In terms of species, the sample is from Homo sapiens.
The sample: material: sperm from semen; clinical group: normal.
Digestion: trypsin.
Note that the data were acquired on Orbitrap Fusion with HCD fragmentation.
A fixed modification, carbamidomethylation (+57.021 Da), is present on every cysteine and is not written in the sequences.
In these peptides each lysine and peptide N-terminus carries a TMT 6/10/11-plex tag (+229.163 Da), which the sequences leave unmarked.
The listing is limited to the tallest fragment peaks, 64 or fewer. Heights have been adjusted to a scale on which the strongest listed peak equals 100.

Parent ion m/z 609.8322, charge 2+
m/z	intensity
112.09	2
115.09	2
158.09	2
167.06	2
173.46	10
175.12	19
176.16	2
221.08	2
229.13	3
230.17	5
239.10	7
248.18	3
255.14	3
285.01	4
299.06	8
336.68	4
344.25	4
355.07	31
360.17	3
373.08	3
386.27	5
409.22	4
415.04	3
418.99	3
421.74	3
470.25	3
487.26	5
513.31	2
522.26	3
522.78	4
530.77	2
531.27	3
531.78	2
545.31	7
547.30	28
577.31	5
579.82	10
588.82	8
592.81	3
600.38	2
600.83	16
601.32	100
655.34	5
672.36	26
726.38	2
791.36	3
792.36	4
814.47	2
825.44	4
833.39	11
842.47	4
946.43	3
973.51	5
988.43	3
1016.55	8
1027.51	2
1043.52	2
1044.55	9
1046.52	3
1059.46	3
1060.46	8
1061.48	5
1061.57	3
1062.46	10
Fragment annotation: 175.12 is y1 | 547.30 is y5 | 833.39 is y8 | 386.27 is b1 | 672.36 is b4 | 336.68 is b4 2+ | 842.47 is b6 | 421.74 is b6 2+ | 973.51 is b7 | 487.26 is b7 2+ | 1044.55 is b8 | 522.78 is b8 2+ | 158.09 is y1-NH3 | 229.13 is y2-NH3 | 360.17 is y3-NH3 | 655.34 is b4-NH3 | 726.38 is b5-NH3 | 825.44 is b6-NH3 | 1027.51 is b8-NH3 | 814.47 is a6 | 1016.55 is a8 | 600.83 is p-H2O 2+ | 601.32 is p-NH3 2+ | 112.09 is imm R-NH3 | 230.17 is whole tag
Candidate: RGNDAVMAR [98%]
Mods: only the fixed ones; Calculated mass: 1217.6502 Da; Mass error: -0.3 ppm; Intensity explained: 60%; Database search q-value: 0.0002; From protein: Cytoplasmic aconitate hydratase (ACO1, P21399); Protein positions: 713-721; Protein's organism: Homo sapiens; Precursor neutral mass: 1217.650 Da; Order taken from the database: G2-D4, A5-V6